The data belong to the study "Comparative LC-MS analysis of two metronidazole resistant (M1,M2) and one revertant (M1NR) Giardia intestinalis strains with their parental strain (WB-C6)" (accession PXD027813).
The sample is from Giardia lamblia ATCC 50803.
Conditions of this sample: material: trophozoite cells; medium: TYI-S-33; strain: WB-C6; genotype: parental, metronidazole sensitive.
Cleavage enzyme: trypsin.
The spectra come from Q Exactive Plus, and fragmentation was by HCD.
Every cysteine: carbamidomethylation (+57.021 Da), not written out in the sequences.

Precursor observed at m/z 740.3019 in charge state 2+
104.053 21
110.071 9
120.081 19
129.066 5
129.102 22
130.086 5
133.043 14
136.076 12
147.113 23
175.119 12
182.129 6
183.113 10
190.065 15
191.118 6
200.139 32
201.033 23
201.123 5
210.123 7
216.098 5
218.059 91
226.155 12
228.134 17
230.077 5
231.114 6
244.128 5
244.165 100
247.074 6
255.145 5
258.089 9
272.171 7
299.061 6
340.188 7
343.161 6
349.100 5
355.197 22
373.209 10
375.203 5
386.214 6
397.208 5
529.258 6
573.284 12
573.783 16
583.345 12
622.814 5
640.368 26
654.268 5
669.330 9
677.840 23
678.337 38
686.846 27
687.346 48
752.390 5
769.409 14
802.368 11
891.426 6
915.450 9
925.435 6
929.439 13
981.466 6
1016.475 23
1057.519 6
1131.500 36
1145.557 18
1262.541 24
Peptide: GCMDSCEGPLEPK
Est. probability: 99%
Mass error: +3.6 ppm; Share of listed intensity explained: 51%; Organism: Giardia intestinalis; Order not shown by the fragments: G1-C2, P9-L10
What each peak is: imm(M) at 104.053, y1-H2O at 129.102, y1-NH3 at 130.086, imm(C(cam)) at 133.043, y1 at 147.113, a2 at 190.065, b2 at 218.059, y2-H2O at 226.155, y2 at 244.165, int(MD) at 247.074, int(PLE) at 340.188, b3 at 349.100, y3-H2O at 355.197, y3 at 373.209, int(EGPL) at 397.208, y5 at 583.345, y6 at 640.368, y7 at 769.409, y8 at 929.439, y9 at 1016.475, y10 at 1131.500, y11 at 1262.541